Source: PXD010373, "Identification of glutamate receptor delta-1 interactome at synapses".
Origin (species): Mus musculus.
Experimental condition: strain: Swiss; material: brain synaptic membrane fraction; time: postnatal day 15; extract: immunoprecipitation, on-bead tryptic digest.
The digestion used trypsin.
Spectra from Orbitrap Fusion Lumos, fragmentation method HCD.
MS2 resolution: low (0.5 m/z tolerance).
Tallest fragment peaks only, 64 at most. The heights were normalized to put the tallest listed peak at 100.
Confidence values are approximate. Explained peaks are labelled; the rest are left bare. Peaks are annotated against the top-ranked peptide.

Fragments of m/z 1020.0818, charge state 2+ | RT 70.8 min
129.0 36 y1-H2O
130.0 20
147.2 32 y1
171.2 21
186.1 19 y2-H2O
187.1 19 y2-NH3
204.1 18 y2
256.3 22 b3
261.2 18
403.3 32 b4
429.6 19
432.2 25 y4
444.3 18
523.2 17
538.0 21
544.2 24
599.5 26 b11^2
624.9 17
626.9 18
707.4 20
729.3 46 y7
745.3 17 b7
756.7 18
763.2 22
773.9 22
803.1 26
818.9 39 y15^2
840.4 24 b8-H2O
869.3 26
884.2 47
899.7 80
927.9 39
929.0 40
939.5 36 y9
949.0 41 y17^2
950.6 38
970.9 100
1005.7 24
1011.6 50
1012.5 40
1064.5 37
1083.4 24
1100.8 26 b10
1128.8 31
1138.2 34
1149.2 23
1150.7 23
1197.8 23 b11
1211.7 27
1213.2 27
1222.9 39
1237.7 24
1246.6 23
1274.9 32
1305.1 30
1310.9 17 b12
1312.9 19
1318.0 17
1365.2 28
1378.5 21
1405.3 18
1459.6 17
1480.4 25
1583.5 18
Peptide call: AALFLQTLKNPLPEAEVGK, very high
Modified residues: none; Formula: C94H155N23O27; Mass error: +1.4 ppm; Explained intensity: 27%; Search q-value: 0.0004; Protein match: Splicing factor, suppressor of white-apricot homolog (Sfswap, Q3USH5); Species: Mus musculus; Neutral mass: 2038.149 Da